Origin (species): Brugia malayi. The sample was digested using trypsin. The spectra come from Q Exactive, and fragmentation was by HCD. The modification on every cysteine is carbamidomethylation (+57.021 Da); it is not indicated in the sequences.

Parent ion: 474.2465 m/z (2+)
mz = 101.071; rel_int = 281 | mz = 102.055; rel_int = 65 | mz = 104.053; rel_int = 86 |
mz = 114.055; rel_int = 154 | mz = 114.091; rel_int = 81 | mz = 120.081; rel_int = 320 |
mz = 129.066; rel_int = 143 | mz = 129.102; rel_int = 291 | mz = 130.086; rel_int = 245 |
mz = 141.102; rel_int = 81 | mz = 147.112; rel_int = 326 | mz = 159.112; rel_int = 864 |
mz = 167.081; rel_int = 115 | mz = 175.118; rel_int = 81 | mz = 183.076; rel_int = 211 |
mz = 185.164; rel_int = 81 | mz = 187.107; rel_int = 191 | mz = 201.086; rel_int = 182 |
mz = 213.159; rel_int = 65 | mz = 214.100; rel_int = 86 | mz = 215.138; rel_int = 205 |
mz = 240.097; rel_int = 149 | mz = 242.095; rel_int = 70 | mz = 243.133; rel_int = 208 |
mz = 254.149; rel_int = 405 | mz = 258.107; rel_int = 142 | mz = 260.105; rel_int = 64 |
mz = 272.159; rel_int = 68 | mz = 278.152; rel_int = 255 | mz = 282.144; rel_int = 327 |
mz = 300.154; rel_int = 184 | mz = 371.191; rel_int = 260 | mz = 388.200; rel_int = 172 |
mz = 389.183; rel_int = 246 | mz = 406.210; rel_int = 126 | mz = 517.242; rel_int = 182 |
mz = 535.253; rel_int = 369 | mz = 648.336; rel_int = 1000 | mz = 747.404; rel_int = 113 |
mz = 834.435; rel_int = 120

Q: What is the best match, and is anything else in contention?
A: [+42.0106]-ASVLEQMK, 99%

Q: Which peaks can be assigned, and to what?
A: 147.112: y1, 278.152: y2, 406.210: y3, 535.253: y4, 648.336: y5, 747.404: y6, 834.435: y7, 114.055: b1, 201.086: b2, 300.154: b3, 129.102: y1-H2O, 130.086: y1-NH3, 388.200: y3-H2O, 389.183: y3-NH3, 517.242: y4-H2O, 183.076: b2-H2O, 282.144: b3-H2O, 272.159: a3, 159.112: internal-SV-CO, 185.164: internal-VL-CO, 187.107: internal-SV, 213.159: internal-VL, 215.138: internal-LE-CO, 240.097: internal-EQ-H2O, 243.133: internal-LE, 258.107: internal-EQ, 260.105: internal-QM, 371.191: internal-LEQ, 101.071: imm. Q, 102.055: imm. E, 104.053: imm. M

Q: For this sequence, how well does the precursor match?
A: Theoretical m/z = 474.2470, thus error = -1.0 ppm.

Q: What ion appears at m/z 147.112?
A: For m/z 147.112, the assignment is y1: the last residue (K), charge 1+.

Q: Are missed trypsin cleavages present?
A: Zero missed sites.

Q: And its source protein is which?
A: Transaldolase (bma-tald-1, A0A0K0IZT0), residues 2 to 9.